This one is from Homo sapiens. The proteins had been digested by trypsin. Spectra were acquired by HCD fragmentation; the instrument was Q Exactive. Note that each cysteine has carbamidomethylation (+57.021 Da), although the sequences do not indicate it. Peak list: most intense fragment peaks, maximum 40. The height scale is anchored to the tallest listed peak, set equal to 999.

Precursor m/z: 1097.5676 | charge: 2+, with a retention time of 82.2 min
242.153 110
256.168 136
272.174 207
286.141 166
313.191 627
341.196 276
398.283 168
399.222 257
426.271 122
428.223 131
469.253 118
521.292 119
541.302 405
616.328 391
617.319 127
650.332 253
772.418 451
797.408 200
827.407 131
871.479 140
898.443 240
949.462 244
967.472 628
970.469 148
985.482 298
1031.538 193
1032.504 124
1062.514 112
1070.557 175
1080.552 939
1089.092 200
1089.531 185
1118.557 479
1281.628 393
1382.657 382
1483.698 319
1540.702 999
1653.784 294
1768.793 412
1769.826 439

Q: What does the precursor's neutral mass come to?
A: 2193.121 Da; that is (m/z − 1.00728) times 2.

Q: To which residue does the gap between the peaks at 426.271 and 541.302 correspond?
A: A gap of 115.031 fits aspartate (D), residue mass 115.027.

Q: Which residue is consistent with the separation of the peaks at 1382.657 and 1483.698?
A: They sit 101.041 apart, and that matches threonine (T) (residue mass 101.048).

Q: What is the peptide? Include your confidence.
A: {"AAIGIDLGTTYSCVGVFQHGK": 0.99}

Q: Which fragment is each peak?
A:
1540.70,y14
313.19,b4
1118.56,y10
772.42,y7
541.30,b6
1281.63,y11
616.33,y5
1382.66,y12
1483.70,y13
1653.78,y15
341.20,y3
286.14,GID internal
871.48,y8
256.17,b3
827.41,y15++
426.27,b5
469.25,y4
242.15,AIG internal

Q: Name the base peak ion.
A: The peak at m/z 1540.702 is assigned to y14, which represents the last 14 residues (GTTYSCVGVFQHGK), charge 1+.

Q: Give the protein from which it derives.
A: Heat shock 70 kDa protein 1A (HSPA1A, P0DMV8), residues 5 to 25.